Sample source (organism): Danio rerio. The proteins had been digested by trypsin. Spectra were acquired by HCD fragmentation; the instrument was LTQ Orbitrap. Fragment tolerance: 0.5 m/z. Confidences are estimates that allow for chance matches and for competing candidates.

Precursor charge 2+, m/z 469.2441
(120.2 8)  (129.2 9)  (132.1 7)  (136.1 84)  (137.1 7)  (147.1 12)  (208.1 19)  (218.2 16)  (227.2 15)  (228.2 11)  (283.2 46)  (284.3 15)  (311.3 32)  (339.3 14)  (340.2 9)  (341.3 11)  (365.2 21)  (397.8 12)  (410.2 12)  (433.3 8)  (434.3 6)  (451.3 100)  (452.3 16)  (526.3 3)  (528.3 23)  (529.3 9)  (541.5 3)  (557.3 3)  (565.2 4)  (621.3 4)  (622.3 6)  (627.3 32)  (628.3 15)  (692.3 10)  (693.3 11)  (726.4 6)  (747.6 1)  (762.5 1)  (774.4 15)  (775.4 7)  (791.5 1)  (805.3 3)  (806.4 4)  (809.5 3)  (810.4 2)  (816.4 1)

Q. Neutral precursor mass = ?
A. 936.474 Da, calculated as (m/z − 1.00728) × 2.

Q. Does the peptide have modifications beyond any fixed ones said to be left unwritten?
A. No, none.

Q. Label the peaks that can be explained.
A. {"147.1": "y1 +K", "218.2": "y2 +A", "365.2": "y3 +F", "528.3": "y4 +Y", "627.3": "y5 +V", "774.4": "y6 +F", "311.3": "b2 +YF", "410.2": "b3 +V", "129.2": "y1-18", "283.2": "a2", "692.3": "a5", "120.2": "Imm-F", "529.3": "y4 13C", "628.3": "y5 13C", "775.4": "y6 13C"}

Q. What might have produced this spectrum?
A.
* YFVYFAK: 99%

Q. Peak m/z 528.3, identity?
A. The peak at m/z 528.3 belongs to y4, i.e. the last 4 residues (YFAK), charge 1+.

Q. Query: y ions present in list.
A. y1, y2, y3, y4, y5 and y6.